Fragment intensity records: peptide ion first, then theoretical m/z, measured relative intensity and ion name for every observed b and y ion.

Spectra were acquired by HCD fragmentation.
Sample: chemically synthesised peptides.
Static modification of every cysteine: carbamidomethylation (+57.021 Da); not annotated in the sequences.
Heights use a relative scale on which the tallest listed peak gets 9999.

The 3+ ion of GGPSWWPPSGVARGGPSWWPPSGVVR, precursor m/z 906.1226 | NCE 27
(175.12, 181)(y1) (212.10, 77)(b3) (299.14, 191)(b4)
(356.21, 190)(y7(2+)) (485.21, 492)(b5) (671.29, 754)(b6)
(711.41, 544)(y7) (804.92, 208)(y15(2+)) (882.97, 101)(y17(2+))
(975.01, 830)(y19(2+)) (1023.54, 9999)(y20(2+)) (1116.58, 2895)(y21(2+))
(1209.62, 244)(y22(2+)) (1253.13, 114)(y23(2+))

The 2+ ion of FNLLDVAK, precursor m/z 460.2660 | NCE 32
(147.11, 5141)(y1) (218.15, 4765)(y2) (262.12, 9804)(b2)
(317.22, 5493)(y3) (375.20, 1380)(b3) (432.25, 7436)(y4)
(545.33, 8344)(y5) (658.41, 9999)(y6) (772.46, 6186)(y7)

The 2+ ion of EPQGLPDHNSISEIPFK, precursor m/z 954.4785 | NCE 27
(147.11, 765)(y1) (294.18, 509)(y2) (391.23, 9999)(y3)
(412.18, 377)(b4) (504.32, 1559)(y4) (525.27, 2087)(b5)
(692.35, 2627)(y12(2+)) (702.82, 685)(b13(2+)) (720.39, 881)(y6)
(748.89, 327)(y13(2+)) (759.37, 408)(b14(2+)) (777.40, 1208)(y14(2+))
(841.43, 690)(y15(2+)) (889.96, 2427)(y16(2+)) (920.51, 252)(y8)
(1034.55, 721)(y9) (1171.61, 1059)(y10) (1188.56, 337)(b11)
(1286.64, 283)(y11) (1383.69, 8002)(y12) (1404.64, 1013)(b13)
(1517.72, 3110)(b14) (1553.80, 732)(y14)

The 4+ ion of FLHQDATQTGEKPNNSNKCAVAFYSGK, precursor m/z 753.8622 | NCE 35
(147.11, 5312)(y1) (204.13, 6205)(y2) (291.17, 9999)(y3)
(398.22, 9579)(b3) (454.23, 8573)(y4) (601.30, 7353)(y5)
(622.81, 1280)(y11(2+)) (641.30, 8090)(b5) (672.34, 7641)(y6)
(712.34, 4250)(b6) (748.02, 1704)(b20(3+)) (771.40, 5395)(y7)
(813.39, 4074)(b7) (828.89, 4663)(y15(2+)) (842.44, 6796)(y8)
(1002.47, 5986)(y9) (1036.50, 1961)(y19(2+)) (1228.56, 2016)(b11)

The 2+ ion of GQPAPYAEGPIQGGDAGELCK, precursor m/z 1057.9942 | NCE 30
(147.11, 741)(y1) (186.09, 7997)(b2) (283.14, 3405)(b3)
(307.14, 3640)(y2) (354.18, 2783)(b4) (420.23, 1747)(y3)
(451.23, 218)(b5) (549.27, 319)(y4) (606.29, 1836)(y5)
(614.29, 235)(b6) (651.31, 261)(y13(2+)) (677.33, 3857)(y6)
(685.33, 601)(b7) (751.35, 571)(y15(2+)) (792.36, 602)(y7)
(814.37, 668)(b8) (832.88, 180)(y16(2+)) (849.38, 1027)(y8)
(871.39, 491)(b9) (881.41, 9999)(y17(2+)) (906.40, 6083)(y9)
(916.93, 727)(y18(2+)) (965.45, 4711)(y19(2+)) (1034.46, 2314)(y10)
(1081.53, 240)(b11) (1244.59, 3344)(y12) (1301.62, 6713)(y13)
(1430.66, 2357)(y14) (1501.70, 1601)(y15) (1664.76, 228)(y16)
(1761.81, 2163)(y17)

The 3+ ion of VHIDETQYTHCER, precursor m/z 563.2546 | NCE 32
(175.12, 1277)(y1) (237.13, 9999)(b2) (301.13, 1904)(y4(2+))
(304.16, 647)(y2) (348.17, 282)(b6(2+)) (350.22, 1880)(b3)
(351.65, 1153)(y5(2+)) (433.18, 898)(y6(2+)) (464.19, 3202)(y3)
(497.21, 546)(y7(2+)) (547.74, 2361)(y8(2+)) (594.29, 778)(b5)
(601.25, 6403)(y4) (612.26, 1737)(y9(2+)) (669.77, 5584)(y10(2+))
(695.34, 610)(b6) (702.30, 6570)(y5) (726.31, 7118)(y11(2+))
(794.84, 689)(y12(2+)) (823.39, 1001)(b7) (865.36, 6090)(y6)
(986.46, 354)(b8) (993.42, 1677)(y7) (1094.47, 1170)(y8)
(1223.51, 497)(y9) (1338.54, 633)(y10) (1451.62, 66)(y11)

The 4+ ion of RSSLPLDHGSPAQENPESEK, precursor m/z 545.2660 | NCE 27
(147.11, 203)(y1) (271.16, 83)(b5(2+)) (276.16, 134)(y2)
(295.15, 2507)(y5(2+)) (331.17, 130)(b3) (350.85, 170)(b10(3+))
(352.17, 356)(y6(2+)) (363.19, 652)(y3) (383.20, 410)(b11(3+))
(406.88, 340)(b12(3+)) (416.69, 120)(y7(2+)) (444.26, 608)(b4)
(449.57, 347)(b13(3+)) (453.74, 164)(b8(2+)) (480.72, 98)(y8(2+))
(482.25, 318)(b9(2+)) (492.23, 391)(y4) (492.58, 253)(b14(3+))
(525.77, 7299)(b10(2+)) (574.30, 259)(b11(2+)) (589.28, 5903)(y5)
(609.81, 9999)(b12(2+)) (654.39, 82)(b6) (673.84, 5004)(b13(2+))
(703.33, 2275)(y6) (705.32, 149)(y13(2+)) (738.37, 2905)(b14(2+))
(769.42, 246)(b7) (795.39, 859)(b15(2+)) (832.37, 1998)(y7)
(906.48, 146)(b8) (960.43, 269)(y8) (1050.53, 206)(b10)

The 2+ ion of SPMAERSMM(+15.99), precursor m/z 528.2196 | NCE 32
(166.05, 2505)(y1) (185.09, 2893)(b2) (297.09, 301)(y2)
(316.13, 696)(b3) (336.66, 124)(b6(2+)) (370.66, 52)(y6(2+))
(380.18, 119)(b7(2+)) (384.13, 138)(y3) (387.17, 471)(b4)
(436.18, 217)(y7(2+)) (484.70, 4951)(y8(2+)) (516.21, 76)(b5)
(540.23, 900)(y4) (669.27, 2986)(y5) (672.31, 329)(b6)
(740.31, 9999)(y6) (759.35, 446)(b7) (871.35, 7997)(y7)
(890.39, 723)(b8) (968.40, 427)(y8)

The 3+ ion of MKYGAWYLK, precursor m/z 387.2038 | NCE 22
(147.11, 2486)(y1) (212.13, 702)(y3(2+)) (260.14, 448)(b2)
(260.20, 2044)(y2) (276.14, 507)(b5(2+)) (305.17, 1418)(y4(2+))
(340.69, 154)(y5(2+)) (369.18, 839)(b6(2+)) (423.26, 6572)(y3)
(450.73, 1160)(y7(2+)) (480.23, 174)(b4) (514.78, 9999)(y8(2+))
(551.26, 1022)(b5) (609.34, 2990)(y4) (680.38, 326)(y5)
(737.40, 1045)(y6) (900.46, 908)(y7)